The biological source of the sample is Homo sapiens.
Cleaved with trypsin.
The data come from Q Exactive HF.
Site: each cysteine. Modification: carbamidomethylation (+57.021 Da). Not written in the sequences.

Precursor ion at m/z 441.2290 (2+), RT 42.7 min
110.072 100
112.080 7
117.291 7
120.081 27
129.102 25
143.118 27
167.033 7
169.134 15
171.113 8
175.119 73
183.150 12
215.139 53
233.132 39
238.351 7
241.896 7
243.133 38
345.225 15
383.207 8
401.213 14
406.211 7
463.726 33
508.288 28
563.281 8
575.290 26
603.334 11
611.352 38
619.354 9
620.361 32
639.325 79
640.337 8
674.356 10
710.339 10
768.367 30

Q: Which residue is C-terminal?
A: Arginine, symbol R.

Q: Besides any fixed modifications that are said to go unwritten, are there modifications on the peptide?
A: Negative.

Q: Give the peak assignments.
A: y1 +R 175.119; y3 +GI 345.225; y4 +Y 508.288; y5 +M 639.325; y6 +E 768.367; b2 +LE 243.133; a2 215.139

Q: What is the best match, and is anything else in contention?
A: LEMYGIR (very likely)